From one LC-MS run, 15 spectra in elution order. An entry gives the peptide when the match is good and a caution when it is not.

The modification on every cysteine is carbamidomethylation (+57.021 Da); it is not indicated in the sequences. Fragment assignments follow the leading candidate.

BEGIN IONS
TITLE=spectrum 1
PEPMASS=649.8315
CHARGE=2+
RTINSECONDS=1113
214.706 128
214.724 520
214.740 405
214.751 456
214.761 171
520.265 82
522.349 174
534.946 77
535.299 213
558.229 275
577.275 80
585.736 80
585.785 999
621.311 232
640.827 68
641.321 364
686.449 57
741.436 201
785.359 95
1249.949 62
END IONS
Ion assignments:
y6: 741.436
y9^2+: 535.299
b5: 558.229
b7: 785.359
parent-H2O^2+: 640.827
parent-NH3^2+: 641.321
Rank 1: NDRGDQVPNRK
How sure: 90%
Competing matches: none found

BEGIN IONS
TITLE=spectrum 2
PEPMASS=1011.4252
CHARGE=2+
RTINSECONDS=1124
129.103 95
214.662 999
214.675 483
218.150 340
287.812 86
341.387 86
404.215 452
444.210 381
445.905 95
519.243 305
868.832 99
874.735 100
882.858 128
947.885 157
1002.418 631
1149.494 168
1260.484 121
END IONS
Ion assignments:
y2: 218.150
y4: 404.215
y5: 519.243
y10: 1149.494
y16^2+: 882.858
b4: 444.210
b11: 1260.484
y1-H2O: 129.103
Rank 1: KEADGEQDEEEKDDGEAK
How sure: 90%
Competing matches: none found

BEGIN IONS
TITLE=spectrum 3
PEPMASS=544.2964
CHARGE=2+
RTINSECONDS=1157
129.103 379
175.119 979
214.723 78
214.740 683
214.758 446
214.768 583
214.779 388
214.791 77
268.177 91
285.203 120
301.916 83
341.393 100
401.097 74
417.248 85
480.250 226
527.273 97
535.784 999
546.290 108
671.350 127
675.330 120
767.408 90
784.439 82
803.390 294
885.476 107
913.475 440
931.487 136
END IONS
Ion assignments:
y1: 175.119
y3: 417.248
y4: 546.290
y5: 675.330
y6: 803.390
y7^2+: 480.250
b2: 285.203
b5: 671.350
b6: 784.439
b7: 913.475
b2-NH3: 268.177
b6-NH3: 767.408
a7: 885.476
parent-NH3^2+: 535.784
Rank 1: KRQEEIER
How sure: 98%
Competing matches: none found

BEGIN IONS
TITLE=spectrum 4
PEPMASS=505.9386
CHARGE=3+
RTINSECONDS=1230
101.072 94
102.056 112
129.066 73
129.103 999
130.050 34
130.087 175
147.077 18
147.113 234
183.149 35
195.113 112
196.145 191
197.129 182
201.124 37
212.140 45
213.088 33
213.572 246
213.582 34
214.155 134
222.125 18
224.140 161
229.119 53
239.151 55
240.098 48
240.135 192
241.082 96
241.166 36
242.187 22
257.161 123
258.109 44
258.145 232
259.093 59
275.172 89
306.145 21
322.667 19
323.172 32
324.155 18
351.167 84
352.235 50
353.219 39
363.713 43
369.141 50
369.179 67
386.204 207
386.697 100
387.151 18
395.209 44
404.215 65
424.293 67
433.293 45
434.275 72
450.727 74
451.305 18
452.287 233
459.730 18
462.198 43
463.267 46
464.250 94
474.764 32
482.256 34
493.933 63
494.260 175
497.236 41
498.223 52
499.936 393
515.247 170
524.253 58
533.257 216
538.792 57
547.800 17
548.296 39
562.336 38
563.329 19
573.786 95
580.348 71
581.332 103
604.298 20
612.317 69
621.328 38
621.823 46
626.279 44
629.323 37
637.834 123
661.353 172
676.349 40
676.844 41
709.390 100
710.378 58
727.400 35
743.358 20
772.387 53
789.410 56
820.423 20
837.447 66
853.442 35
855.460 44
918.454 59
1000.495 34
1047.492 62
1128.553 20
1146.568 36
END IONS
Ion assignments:
y1: 147.113
y2: 275.172
y3: 404.215
y4: 533.257
y5: 661.353
y6: 789.410
y6^2+: 395.209
y7: 918.454
y7^2+: 459.730
y8: 1047.492
y8^2+: 524.253
y9: 1146.568
y9^2+: 573.786
y10^2+: 637.834
b6: 727.400
b7: 855.460
b10^2+: 621.328
y1-H2O: 129.103
y1-NH3: 130.087
y2-H2O: 257.161
y2-NH3: 258.145
y3-H2O: 386.204
y4-H2O: 515.247
y5-NH3^2+: 322.667
y6-NH3: 772.387
y6-NH3^2+: 386.697
y7-H2O^2+: 450.727
y9-H2O: 1128.553
y10-NH3^2+: 629.323
b2-H2O: 224.140
b3-H2O: 352.235
b3-NH3: 353.219
b4-H2O: 451.305
b4-NH3: 452.287
b5-H2O: 580.348
b5-NH3: 581.332
b6-H2O: 709.390
b6-NH3: 710.378
b7-H2O: 837.447
b9-H2O^2+: 547.800
b10-H2O^2+: 612.317
b11-H2O^2+: 676.349
b11-NH3^2+: 676.844
a1: 101.072
a2: 214.155
parent-H2O^3+: 499.936
int(VE-CO): 201.124
int(VE): 229.119
int(EQ-H2O): 240.098
int(EE-H2O): 241.082
int(LK): 242.187
int(EQ): 258.109
int(EE): 259.093
int(EEQ-H2O): 369.141
int(EEQ): 387.151
imm(E): 102.056
Rank 1: QLKVEEQKEEQK
How sure: 99%
Competing matches: none found

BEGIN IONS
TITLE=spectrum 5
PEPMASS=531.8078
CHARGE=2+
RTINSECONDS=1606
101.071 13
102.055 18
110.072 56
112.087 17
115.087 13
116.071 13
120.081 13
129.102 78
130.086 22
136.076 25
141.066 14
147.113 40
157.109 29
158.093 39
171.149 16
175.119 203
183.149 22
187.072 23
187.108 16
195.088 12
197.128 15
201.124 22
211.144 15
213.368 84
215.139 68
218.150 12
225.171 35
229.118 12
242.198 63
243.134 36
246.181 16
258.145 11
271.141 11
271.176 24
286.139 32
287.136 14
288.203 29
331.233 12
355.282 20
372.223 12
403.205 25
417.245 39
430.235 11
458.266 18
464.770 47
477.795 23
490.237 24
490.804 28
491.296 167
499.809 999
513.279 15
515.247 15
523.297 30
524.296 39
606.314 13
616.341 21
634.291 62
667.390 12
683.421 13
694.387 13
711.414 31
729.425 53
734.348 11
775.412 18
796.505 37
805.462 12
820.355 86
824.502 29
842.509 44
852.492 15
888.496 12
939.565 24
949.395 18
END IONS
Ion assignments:
y1: 175.119
y2: 288.203
b7: 775.412
b8: 888.496
y1-H2O: 157.109
y1-NH3: 158.093
y2-NH3: 271.176
y3-NH3: 372.223
y4-H2O: 458.266
y6-CH4SO: 616.341
y7-CH4SO: 729.425
y8-CH4SO: 842.509
b4-NH3: 513.279
b7-CH4SO: 711.414
b8-CH4SO: 824.502
a2: 242.198
a3: 355.282
parent-CH4SO^2+: 499.809
parent-NH3^2+: 523.297
imm(R-NH3): 112.087
Rank 1: RILM[Oxidation]GSTLR
How sure: 90%
Competing matches: none found

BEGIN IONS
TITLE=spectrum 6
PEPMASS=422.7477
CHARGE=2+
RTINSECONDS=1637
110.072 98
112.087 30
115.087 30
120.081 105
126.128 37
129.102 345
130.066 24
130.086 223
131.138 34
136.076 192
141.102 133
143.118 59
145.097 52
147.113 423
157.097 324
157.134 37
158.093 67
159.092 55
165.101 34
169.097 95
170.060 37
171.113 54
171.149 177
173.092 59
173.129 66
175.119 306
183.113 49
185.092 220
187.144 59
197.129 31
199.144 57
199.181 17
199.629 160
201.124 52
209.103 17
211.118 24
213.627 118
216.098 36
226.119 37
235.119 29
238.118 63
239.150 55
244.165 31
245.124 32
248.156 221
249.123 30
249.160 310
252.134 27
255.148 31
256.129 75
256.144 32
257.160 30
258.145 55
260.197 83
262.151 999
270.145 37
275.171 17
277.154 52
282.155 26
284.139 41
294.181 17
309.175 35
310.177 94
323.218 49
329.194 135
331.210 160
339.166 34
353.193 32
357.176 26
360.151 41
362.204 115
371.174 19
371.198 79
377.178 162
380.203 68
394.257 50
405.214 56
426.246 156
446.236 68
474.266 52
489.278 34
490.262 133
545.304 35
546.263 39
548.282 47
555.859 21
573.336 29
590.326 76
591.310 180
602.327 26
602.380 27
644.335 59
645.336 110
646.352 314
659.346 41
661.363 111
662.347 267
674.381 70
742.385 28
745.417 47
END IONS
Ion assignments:
y1: 175.119
y3: 331.210
y4: 446.236
y5: 545.304
y6: 646.352
y7: 745.417
b2: 199.144
y1-NH3: 158.093
y2-NH3: 257.160
a2: 171.149
imm(R-NH3): 112.087
Rank 1: VVTVDGVR
How sure: 90%
Competing matches: none found

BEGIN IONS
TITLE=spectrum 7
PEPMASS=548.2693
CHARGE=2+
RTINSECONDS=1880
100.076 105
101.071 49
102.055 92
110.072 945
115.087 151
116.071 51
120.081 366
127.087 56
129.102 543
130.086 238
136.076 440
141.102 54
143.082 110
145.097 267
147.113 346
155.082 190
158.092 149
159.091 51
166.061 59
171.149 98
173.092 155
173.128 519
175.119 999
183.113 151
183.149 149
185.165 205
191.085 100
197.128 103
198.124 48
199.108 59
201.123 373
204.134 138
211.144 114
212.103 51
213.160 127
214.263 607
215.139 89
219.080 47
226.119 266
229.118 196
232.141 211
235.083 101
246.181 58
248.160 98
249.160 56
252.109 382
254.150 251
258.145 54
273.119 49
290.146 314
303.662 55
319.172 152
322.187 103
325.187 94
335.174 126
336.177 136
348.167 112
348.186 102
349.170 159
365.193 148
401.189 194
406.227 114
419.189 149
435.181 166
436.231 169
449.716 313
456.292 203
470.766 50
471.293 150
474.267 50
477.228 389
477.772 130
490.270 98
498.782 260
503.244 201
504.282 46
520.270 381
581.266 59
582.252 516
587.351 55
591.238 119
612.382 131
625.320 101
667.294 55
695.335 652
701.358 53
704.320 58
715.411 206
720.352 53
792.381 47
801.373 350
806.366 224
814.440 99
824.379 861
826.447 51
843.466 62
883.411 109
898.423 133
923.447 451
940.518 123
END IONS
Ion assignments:
y1: 175.119
y2: 290.146
y3: 419.189
y4: 582.252
y5: 695.335
y6: 824.379
y7: 923.447
b2: 173.092
y1-NH3: 158.092
y2-NH3: 273.119
y6-H2O: 806.366
b2-H2O: 155.082
b3-H2O: 254.150
a2: 145.097
imm(E): 102.055
imm(Y): 136.076
Rank 1: ATVELYEDR
How sure: 99%
Competing matches: none found
Likely interfering peptide: VVPPLDEDGR (2+, m/z 548.79): y2 232.141, y5 591.238, y6 704.320, y7 801.373, y8 898.423

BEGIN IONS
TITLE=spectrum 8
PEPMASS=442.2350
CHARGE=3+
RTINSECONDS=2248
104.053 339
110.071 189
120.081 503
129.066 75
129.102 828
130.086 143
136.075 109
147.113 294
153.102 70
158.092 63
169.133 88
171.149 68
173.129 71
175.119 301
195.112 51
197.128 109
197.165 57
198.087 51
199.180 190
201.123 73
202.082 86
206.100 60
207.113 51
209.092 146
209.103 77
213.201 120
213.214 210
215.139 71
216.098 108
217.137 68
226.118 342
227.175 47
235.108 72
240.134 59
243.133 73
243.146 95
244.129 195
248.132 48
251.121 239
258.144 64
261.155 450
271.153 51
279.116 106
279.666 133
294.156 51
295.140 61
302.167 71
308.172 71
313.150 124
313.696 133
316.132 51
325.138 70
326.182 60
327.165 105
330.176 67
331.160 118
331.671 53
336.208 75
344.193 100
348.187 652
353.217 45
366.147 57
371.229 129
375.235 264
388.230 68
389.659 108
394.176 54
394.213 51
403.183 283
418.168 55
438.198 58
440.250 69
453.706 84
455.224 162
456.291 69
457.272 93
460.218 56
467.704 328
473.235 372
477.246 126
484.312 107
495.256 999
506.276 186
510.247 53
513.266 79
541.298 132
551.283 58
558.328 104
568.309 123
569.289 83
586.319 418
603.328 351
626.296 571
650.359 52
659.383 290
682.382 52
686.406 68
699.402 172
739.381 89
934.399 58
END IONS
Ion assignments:
y1: 147.113
y2: 261.155
y3: 348.187
y4: 495.256
y4^2+: 248.132
y5: 626.296
y6: 739.381
b2: 216.098
b3: 344.193
b4: 473.235
b5: 586.319
b6: 699.402
y1-H2O: 129.102
y1-NH3: 130.086
y2-H2O: 243.146
y2-NH3: 244.129
y3-H2O: 330.176
y3-NH3: 331.160
y4-H2O: 477.246
b2-H2O: 198.087
b3-H2O: 326.182
b3-NH3: 327.165
b4-H2O: 455.224
b5-H2O: 568.309
b5-NH3: 569.289
b6-NH3: 682.382
a5: 558.328
int(LL-CO): 199.180
int(SN): 202.082
int(FS-CO): 207.113
int(EL-CO): 215.139
int(LL): 227.175
int(FS): 235.108
int(KE-H2O): 240.134
int(EL): 243.133
int(MF-CO): 251.121
int(KE): 258.144
int(MF): 279.116
int(KEL-H2O): 353.217
int(MFS): 366.147
int(KEL): 371.229
int(KELL): 484.312
imm(M): 104.053
imm(F): 120.081
Rank 1: TNKELLMFSNK
How sure: 99%
Competing matches: none found
Likely interfering peptide: VGHSTAHDEIIPMSIR (4+, m/z 441.48): y1 175.119, b3 294.156, y3 375.235, y4 506.276, y5 603.328, b9 934.399

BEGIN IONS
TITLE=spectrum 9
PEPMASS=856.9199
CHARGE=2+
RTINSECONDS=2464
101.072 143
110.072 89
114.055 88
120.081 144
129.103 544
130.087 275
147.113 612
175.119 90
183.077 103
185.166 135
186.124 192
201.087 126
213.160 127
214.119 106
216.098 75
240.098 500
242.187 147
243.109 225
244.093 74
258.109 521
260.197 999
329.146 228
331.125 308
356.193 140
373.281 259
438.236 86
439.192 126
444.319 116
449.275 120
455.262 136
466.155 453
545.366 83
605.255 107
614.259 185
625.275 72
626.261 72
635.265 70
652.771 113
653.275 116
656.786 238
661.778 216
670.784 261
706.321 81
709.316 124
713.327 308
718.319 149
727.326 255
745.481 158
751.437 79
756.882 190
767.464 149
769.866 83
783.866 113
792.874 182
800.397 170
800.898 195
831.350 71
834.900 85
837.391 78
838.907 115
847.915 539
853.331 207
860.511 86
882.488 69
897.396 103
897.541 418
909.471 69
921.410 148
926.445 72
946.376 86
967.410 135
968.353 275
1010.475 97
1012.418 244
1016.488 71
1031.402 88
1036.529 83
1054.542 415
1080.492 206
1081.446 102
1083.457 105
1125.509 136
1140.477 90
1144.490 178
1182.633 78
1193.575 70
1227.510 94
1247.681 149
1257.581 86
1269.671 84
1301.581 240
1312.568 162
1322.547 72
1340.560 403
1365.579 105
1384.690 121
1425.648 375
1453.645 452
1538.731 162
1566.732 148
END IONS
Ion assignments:
y1: 147.113
y2: 260.197
y3: 373.281
y11: 1269.671
y12: 1384.690
b3: 329.146
b12: 1340.560
b13: 1453.645
b14: 1566.732
y1-H2O: 129.103
y1-NH3: 130.087
y2-H2O: 242.187
b2-NH3: 183.077
b12-H2O: 1322.547
a1: 101.072
a12: 1312.568
a13: 1425.648
a14: 1538.731
parent-H2O^2+: 847.915
imm(F): 120.081
Rank 1: QAEDVGIDYFDSLLK
How sure: 75%
Competing matches: LAFDM[Oxidation]ATNAACASLLK (15%)

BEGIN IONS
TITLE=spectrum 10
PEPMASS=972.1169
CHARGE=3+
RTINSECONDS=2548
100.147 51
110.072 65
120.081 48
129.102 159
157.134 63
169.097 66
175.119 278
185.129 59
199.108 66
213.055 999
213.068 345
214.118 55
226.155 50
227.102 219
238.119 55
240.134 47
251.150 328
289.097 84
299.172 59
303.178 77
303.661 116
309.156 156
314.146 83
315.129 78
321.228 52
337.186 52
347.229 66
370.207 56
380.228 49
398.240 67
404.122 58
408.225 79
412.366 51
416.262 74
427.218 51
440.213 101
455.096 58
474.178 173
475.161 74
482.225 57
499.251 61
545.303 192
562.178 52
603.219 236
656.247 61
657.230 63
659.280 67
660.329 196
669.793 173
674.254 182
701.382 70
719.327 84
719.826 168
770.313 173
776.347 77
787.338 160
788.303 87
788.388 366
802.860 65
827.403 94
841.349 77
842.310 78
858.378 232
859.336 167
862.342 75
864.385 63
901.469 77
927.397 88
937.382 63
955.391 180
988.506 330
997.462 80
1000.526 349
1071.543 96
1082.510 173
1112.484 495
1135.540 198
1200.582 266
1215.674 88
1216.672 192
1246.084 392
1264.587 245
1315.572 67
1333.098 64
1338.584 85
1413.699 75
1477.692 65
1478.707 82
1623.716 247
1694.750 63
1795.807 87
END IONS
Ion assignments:
y1: 175.119
y2: 303.178
y3: 416.262
y4: 545.303
y5: 660.329
y6: 788.388
y7: 901.469
y8: 988.506
y9: 1135.540
y10: 1264.587
y12: 1477.692
b2: 251.150
b9: 997.462
b10: 1112.484
b12: 1338.584
b12^2+: 669.793
b13^2+: 719.327
b14^2+: 776.347
y9-CH4SO: 1071.543
y10-CH4SO: 1200.582
y12-CH4SO: 1413.699
int(PEVN): 440.213
imm(H): 110.072
y12 isotope: 1478.707
Rank 1: LHSSKGEEEDPEVNVEM[Oxidation]SLQDEIQR
How sure: 99%
Competing matches: none found

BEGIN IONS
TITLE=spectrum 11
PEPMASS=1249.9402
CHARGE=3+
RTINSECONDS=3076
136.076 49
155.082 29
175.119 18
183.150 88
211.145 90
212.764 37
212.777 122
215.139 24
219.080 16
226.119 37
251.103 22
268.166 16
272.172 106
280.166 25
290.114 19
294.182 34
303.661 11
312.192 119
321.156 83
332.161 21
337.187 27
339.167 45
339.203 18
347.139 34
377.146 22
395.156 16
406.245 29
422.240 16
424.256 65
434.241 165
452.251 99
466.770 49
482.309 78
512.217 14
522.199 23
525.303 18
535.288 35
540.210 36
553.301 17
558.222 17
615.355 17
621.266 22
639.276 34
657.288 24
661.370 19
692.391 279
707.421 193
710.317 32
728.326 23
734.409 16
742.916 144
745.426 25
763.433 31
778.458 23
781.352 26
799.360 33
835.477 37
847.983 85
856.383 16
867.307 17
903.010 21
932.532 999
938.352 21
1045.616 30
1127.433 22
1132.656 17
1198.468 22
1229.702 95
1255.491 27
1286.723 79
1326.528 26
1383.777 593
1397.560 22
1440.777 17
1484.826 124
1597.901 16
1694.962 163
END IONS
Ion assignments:
y1: 175.119
y2: 272.172
y4: 482.309
y6: 707.421
y7: 778.458
y8: 835.477
y9: 932.532
y9^2+: 466.770
y10: 1045.616
y11: 1132.656
y12: 1229.702
y12^2+: 615.355
y13: 1286.723
y14: 1383.777
y14^2+: 692.391
y15: 1484.826
y15^2+: 742.916
y16: 1597.901
y17: 1694.962
y17^2+: 847.983
b4: 395.156
b5: 558.222
b6: 657.288
b7: 728.326
b8: 799.360
b9: 856.383
y15-NH3^2+: 734.409
y18-H2O^2+: 903.010
b3-H2O: 290.114
b4-H2O: 377.146
b5-H2O: 540.210
b6-H2O: 639.276
b7-H2O: 710.317
b8-H2O: 781.352
int(PG): 155.082
int(PI-CO): 183.150
int(PI): 211.145
int(IT): 215.139
int(M[Oxidation]A): 219.080
int(QP): 226.119
int(SY): 251.103
int(IPG): 268.166
int(PIT-H2O): 294.182
int(PIT): 312.192
int(LM[Oxidation]A): 332.161
int(PGPS): 339.167
int(QPI): 339.203
int(M[Oxidation]AQ): 347.139
int(PGPSI): 452.251
imm(Y): 136.076
Rank 1: GSYSYVAAGSSGNDYDLM[Oxidation]AQPITPGPSIPGAPQPIPR
How sure: 99%
Competing matches: none found

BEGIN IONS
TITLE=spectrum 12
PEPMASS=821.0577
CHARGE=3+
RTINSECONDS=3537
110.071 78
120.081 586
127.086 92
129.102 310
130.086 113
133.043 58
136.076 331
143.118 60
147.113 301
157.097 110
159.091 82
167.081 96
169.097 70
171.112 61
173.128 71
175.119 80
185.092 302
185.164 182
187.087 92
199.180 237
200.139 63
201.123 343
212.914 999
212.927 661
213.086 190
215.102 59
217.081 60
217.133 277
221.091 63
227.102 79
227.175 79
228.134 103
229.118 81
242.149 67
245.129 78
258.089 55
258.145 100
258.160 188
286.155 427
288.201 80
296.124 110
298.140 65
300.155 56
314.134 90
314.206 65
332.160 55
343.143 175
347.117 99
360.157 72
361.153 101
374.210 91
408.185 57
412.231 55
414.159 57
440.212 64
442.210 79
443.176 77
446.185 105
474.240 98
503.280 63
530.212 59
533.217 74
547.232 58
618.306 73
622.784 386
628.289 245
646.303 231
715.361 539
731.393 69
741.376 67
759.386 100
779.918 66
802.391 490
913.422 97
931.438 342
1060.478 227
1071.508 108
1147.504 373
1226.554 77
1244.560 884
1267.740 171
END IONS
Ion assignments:
y1: 147.113
y4: 503.280
y5: 618.306
y6: 715.361
y7: 802.391
y8: 931.438
y9: 1060.478
y10: 1147.504
y11: 1244.560
y11^2+: 622.784
b2: 286.155
b3: 446.185
b4: 533.217
b5: 646.303
b6: 759.386
y1-H2O: 129.102
y1-NH3: 130.086
y2-H2O: 258.145
y8-H2O: 913.422
y11-H2O: 1226.554
b5-H2O: 628.289
b6-H2O: 741.376
a2: 258.160
a6: 731.393
int(PS-CO): 157.097
int(PS-H2O): 167.081
int(SI-CO): 173.128
int(PS): 185.092
int(II-CO): 199.180
int(NI-CO): 200.139
int(SI): 201.123
int(DP): 213.086
int(VD): 215.102
int(SE): 217.081
int(PF-CO): 217.133
int(II): 227.175
int(NI): 228.134
int(PF): 245.129
int(PSE-H2O): 296.124
int(PSE): 314.134
int(SII): 314.206
int(FPS): 332.160
int(CSI-H2O): 343.143
int(WC): 347.117
int(DPF): 360.157
int(CSI): 361.153
int(SPDN): 414.159
int(PDNI): 440.212
int(PSEE): 443.176
int(CSII): 474.240
int(PSEES): 530.212
int(WCSI): 547.232
imm(F): 120.081
imm(C(cam)): 133.043
imm(W): 159.091
Rank 1: VWCSIIVDPFPSEESPDNIEK
How sure: 99%
Competing matches: none found

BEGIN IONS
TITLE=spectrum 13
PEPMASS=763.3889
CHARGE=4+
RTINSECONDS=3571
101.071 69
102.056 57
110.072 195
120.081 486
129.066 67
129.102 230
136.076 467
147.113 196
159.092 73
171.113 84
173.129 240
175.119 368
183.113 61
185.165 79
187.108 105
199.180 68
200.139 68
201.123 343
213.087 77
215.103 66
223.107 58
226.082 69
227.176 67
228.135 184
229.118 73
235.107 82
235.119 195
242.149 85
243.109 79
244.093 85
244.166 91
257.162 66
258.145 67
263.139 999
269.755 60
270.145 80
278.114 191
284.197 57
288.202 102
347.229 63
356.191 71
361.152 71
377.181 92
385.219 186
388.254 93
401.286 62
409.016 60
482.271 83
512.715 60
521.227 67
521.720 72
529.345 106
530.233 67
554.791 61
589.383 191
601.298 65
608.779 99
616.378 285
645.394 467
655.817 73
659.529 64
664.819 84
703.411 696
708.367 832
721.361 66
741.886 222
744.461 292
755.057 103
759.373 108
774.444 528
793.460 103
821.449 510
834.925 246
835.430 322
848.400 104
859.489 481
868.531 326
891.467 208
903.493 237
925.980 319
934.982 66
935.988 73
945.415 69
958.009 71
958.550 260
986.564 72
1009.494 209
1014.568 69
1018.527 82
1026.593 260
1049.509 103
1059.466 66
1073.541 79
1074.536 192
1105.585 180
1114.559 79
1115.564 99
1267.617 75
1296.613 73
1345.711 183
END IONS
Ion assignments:
y1: 147.113
y3: 388.254
y6: 645.394
y7: 744.461
y8: 859.489
y9: 958.550
y10: 1105.585
b8: 945.415
b9: 1059.466
b9^2+: 530.233
b12^2+: 664.819
b13^2+: 721.361
y1-H2O: 129.102
y2-H2O: 257.162
y2-NH3: 258.145
b9-H2O^2+: 521.227
b9-NH3^2+: 521.720
b12-H2O^2+: 655.817
a1: 101.071
imm(E): 102.056
imm(Y): 136.076
Rank 1: QESKDVEENVGLIVYNGAM[Oxidation]VDVGSLLQK
How sure: 90%
Competing matches: none found

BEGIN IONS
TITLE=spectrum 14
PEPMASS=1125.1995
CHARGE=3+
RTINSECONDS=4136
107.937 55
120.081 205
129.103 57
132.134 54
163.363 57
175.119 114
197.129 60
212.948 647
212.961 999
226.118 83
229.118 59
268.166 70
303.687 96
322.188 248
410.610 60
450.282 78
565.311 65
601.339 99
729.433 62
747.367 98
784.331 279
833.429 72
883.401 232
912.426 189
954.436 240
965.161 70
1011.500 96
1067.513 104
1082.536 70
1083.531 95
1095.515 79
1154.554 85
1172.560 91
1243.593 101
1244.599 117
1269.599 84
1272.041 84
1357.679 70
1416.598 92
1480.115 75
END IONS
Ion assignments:
y1: 175.119
y2: 322.188
y6: 784.331
y7: 883.401
y8: 954.436
y9: 1067.513
y10: 1154.554
b2^2+: 129.103
b6: 729.433
imm(F): 120.081
Rank 1: KKMDLIDLEDETIDAEVM[Oxidation]NSLAVTMDDFR
How sure: 85%
Competing matches: KKM[Oxidation]DLIDLEDETIDAEVMNSLAVTMDDFR (5%)

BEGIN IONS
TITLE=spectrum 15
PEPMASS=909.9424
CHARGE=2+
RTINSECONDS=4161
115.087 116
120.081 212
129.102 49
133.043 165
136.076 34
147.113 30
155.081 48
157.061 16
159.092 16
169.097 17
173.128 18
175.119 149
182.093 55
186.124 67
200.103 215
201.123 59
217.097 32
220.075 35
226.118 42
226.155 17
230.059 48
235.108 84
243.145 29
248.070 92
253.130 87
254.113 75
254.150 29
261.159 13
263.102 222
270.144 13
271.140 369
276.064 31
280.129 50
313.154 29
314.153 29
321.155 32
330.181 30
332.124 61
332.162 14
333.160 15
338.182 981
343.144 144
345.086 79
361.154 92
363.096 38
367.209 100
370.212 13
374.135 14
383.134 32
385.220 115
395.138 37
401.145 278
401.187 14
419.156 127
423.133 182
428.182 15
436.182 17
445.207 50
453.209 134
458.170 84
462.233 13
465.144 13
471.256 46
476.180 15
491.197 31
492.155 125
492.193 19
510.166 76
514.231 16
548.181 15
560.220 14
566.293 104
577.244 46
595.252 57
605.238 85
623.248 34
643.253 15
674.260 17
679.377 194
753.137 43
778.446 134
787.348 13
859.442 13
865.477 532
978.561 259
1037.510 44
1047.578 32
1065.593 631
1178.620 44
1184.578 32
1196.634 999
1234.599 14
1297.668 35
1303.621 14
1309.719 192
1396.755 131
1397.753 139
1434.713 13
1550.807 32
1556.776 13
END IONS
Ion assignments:
y1: 175.119
y2: 338.182
y3: 453.209
y4: 566.293
y5: 679.377
y6: 778.446
y7: 865.477
y8: 978.561
y9: 1065.593
y10: 1196.634
y11: 1309.719
y12: 1396.755
y13: 1556.776
b2: 263.102
b3: 423.133
b4: 510.166
b5: 623.248
y2-NH3: 321.155
y3-NH3: 436.182
y9-H2O: 1047.578
y10-H2O: 1178.620
b4-H2O: 492.155
b5-H2O: 605.238
a2: 235.108
a3: 395.138
a5: 595.252
int(SI-CO): 173.128
int(SI): 201.123
int(CS-CO): 220.075
int(CS-H2O): 230.059
int(CS): 248.070
int(DC): 276.064
int(SIM-H2O): 314.153
int(SIM): 332.162
int(CSI-H2O): 343.144
int(DCS-H2O): 345.086
int(CSI): 361.154
int(DCS): 363.096
int(DCSI): 476.180
int(CSIM): 492.193
imm(F): 120.081
imm(C(cam)): 133.043
imm(Y): 136.076
y12 isotope: 1397.753
Rank 1: FDCSIMSLSVLLDYR
How sure: 99%
Competing matches: none found

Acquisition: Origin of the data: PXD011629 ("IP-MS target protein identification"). Recorded for this sample: material: SDS-PAGE gel band of immunoprecipitate; treatment: immunoprecipitation with monoclonal antibody; extract: antibody pull-down, in-gel digest. The protease used was trypsin. The technique used to fragment the peptides was HCD.